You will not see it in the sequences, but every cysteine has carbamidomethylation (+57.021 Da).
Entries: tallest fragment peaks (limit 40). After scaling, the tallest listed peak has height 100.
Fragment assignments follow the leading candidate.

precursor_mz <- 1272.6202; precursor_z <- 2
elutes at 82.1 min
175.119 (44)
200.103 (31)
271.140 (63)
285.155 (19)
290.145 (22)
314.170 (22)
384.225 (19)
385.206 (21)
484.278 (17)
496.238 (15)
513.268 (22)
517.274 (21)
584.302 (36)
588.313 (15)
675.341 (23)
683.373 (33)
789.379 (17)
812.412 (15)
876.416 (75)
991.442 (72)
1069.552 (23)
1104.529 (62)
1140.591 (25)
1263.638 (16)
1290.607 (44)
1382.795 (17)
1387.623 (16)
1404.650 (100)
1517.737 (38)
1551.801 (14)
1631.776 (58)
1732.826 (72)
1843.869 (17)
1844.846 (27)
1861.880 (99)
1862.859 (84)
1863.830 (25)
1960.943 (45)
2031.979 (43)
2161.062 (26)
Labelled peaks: {"y1 +R": 175.119, "y2 +D": 290.145, "y4 +NI": 517.274, "y5 +A": 588.313, "y6 +S": 675.341, "y7 +N": 789.379, "y8 +S": 876.416, "y9 +D": 991.442, "y10 +L": 1104.529, "y11 +W": 1290.607, "y12 +N": 1404.650, "y13 +I": 1517.737, "y14 +N": 1631.776, "y15 +T": 1732.826, "y16 +E": 1861.880, "y17 +V": 1960.943, "y18 +A": 2031.979, "b2 +AQ": 200.103, "b3 +A": 271.140, "b4 +L": 384.225, "b5 +E": 513.268, "b6 +A": 584.302, "b7 +V": 683.373, "b8 +E": 812.412, "b11 +TNI": 1140.591, "y12-NH3": 1387.623, "y16-H2O": 1843.869, "y16-NH3": 1844.846, "b5-NH3": 496.238, "int. ALE": 314.170, "int. ALEA": 385.206}
Candidate peptides:
#1 AQALEAVETNINWLDSNSANIDR	99%
Calculated monoisotopic mass: 2543.2252 Da; Backbone bonds with an ion: 20 of 22

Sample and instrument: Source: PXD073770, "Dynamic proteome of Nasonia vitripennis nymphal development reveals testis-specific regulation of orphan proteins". The sample comes from Nasonia vitripennis. Enzyme: trypsin. MS instrument: Q Exactive HF.